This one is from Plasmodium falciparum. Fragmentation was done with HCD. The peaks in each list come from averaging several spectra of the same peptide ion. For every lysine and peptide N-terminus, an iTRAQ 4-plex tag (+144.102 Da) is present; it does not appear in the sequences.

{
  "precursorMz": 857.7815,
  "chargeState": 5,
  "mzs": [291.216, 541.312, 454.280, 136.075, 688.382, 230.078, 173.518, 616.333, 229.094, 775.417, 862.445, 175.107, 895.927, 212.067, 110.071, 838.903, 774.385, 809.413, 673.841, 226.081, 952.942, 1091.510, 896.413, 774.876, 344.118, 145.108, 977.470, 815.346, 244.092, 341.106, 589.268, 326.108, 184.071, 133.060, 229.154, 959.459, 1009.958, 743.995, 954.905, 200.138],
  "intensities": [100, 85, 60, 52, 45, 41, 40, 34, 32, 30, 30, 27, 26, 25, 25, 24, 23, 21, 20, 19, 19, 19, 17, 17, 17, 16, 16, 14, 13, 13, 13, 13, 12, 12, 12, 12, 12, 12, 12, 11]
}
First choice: DTNNQELKDSNENNNNNNDVENDNFNDSSFSYK [almost certain, 99%]
Modified residues: only the fixed ones
Molecular formula: C166[13C]9H262N51[15N]3O72
Peak assignments: 291.216 is y1; 541.312 is y3; 454.280 is y2; 136.075 is imm Y; 688.382 is y4; 230.078 is int. ND; 616.333 is b8^2; 229.094 is int. NN; 775.417 is y5; 862.445 is y6; 895.927 is b13^2; 838.903 is b12^2; 774.385 is b11^2; 673.841 is b9^2; 226.081 is int. NE-H2O; 952.942 is b14^2; 1091.510 is y8; 896.413 is y14-H2O^2; 774.876 is b11^2+i; 344.118 is int. NND; 145.108 is intact tag; 977.470 is y7; 244.092 is int. NE; 589.268 is b4; 959.459 is b7; 1009.958 is b15^2